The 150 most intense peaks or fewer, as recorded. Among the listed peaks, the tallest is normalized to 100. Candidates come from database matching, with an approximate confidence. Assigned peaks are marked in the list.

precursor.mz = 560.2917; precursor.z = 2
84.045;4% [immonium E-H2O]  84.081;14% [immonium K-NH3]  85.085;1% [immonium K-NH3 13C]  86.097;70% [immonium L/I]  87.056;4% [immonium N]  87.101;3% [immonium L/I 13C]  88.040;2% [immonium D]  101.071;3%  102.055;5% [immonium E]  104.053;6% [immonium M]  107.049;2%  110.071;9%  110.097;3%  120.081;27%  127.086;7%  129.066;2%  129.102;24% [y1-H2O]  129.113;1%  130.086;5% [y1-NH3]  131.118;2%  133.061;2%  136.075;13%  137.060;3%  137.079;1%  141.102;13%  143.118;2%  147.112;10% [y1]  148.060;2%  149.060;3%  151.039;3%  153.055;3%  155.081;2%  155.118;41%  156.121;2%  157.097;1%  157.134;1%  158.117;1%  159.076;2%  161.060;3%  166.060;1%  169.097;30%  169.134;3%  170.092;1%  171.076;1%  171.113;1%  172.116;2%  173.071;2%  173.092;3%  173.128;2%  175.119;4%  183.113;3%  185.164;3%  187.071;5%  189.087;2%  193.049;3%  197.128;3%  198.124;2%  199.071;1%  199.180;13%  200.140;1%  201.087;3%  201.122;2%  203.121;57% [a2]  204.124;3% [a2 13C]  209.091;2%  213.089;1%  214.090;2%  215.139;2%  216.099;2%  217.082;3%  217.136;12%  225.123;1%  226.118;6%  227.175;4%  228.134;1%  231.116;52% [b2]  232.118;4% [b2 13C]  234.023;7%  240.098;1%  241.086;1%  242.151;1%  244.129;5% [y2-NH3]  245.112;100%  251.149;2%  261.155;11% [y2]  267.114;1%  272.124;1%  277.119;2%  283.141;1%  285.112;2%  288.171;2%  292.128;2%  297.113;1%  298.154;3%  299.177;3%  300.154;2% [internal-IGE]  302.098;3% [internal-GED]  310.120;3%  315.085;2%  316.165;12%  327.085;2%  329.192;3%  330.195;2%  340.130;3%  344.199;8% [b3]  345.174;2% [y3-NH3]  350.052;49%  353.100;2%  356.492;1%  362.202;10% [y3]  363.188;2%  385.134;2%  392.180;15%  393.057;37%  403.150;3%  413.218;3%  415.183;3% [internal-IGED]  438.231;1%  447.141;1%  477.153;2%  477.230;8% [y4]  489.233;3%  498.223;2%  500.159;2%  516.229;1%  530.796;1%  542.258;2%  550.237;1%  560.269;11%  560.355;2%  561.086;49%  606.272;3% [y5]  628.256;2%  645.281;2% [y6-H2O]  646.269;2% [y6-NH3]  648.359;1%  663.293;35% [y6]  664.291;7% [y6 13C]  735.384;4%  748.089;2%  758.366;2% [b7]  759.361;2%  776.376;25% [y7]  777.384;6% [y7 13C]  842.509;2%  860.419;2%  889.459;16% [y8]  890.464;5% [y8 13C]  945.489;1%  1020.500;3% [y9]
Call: VMIIGEDTNK (confidence 0.99)
Elemental formula: C47H82N12O17S | Theoretical neutral mass: 1118.5642 Da | Backbone bonds with an ion: 9 of 9 | Species: Plasmodium falciparum | Measured neutral mass: 1118.569 Da

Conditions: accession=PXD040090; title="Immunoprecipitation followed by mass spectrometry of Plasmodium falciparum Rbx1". The sample analysed here came from Plasmodium falciparum 3D7. Parasite lysates (NP-40) immunoprecipitated with Myc-Trap beads; eluates stacked on SDS-PAGE, in-gel trypsin digestion; LC-MS/MS on Q Exactive HF with HCD fragmentation. Sample conditions: genotype: episomal PfRbx1-myc expression; treatment: Myc-Trap immunoprecipitation; extract: anti-Myc immunoprecipitate eluate. The peptides result from digestion with trypsin. The mass spectrometer used was Q Exactive HF, with HCD as the fragmentation method.